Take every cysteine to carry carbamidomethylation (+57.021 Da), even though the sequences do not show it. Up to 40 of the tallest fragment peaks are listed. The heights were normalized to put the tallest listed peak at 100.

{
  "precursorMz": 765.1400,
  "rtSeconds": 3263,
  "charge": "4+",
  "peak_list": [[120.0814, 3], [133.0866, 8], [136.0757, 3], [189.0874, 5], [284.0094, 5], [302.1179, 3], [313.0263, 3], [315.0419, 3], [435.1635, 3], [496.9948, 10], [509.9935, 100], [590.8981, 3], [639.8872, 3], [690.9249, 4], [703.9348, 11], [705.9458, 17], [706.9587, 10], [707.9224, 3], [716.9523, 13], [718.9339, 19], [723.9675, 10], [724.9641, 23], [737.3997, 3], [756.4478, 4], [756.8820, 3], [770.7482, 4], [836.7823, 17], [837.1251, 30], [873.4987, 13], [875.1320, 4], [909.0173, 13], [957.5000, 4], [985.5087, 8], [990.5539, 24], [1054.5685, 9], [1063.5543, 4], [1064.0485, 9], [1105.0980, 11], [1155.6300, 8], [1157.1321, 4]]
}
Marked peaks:
707.9224 y12++
873.4987 y15++
909.0173 y16++
990.5539 y17++
1054.5685 y18++
1105.0980 y19++
1155.6300 y20++
770.7482 y20+++
836.7823 y22+++
189.0874 b2+
302.1179 b3-H2O+
120.0814 Imm-F
136.0757 Imm-Y
Candidate: STMDNPTTTQYASLMHSFILKARSTVR picked at isotope +1
Conf.: 0.85
Other possibilities: none in contention
Modifications: none; Molecular formula: C131H214N38O42S2; Calculated mass: 3055.5219 Da; Matched intensity: 27%; Bonds covered: 9 of 26; Source protein: Dynein light chain roadblock-type 1 (DYNLRB1, Q9NP97); Measured neutral mass: 3056.531 Da (M+1 peak)

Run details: The sample comes from Homo sapiens. Proteins were digested with trypsin. The method of fragmentation was HCD.